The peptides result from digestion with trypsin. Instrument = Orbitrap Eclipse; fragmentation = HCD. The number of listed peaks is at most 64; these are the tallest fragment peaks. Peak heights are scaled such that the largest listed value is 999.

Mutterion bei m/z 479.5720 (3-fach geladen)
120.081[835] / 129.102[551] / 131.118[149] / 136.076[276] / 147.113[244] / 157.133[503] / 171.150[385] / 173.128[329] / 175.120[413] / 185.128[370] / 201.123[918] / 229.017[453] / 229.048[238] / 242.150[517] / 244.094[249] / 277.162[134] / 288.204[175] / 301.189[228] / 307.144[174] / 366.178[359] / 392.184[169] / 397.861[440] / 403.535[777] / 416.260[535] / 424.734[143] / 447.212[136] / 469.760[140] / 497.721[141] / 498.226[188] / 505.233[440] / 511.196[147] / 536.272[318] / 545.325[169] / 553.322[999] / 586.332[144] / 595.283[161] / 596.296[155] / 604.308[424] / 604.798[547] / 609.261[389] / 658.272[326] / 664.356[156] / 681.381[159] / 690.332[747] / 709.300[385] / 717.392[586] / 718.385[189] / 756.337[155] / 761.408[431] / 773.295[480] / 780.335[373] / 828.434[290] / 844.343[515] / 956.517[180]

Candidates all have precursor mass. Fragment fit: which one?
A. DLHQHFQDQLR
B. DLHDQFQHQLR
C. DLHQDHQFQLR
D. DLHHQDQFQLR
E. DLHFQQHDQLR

Choose B, DLHDQFQHQLR. In terms of matched b and y ions, the counts are 6 for A, 13 for B, 8 for C, 6 for D and 6 for E.

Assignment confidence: 99%
Fragment assignments: 553.322 (y4+), 201.123 (a2+), 120.081 (imm(F)), 403.535 (y9+++), 604.798 (y9++), 416.260 (y3+), 175.120 (y1+), 609.261 (b5+), 366.178 (b3+), 536.272 (y8++), 828.434 (y6+), 956.517 (y7+), 288.204 (y2+), 681.381 (y5+), 664.356 (y5-NH3+), 756.337 (b6+), 596.296 (y9-NH3++), 277.162 (y4++)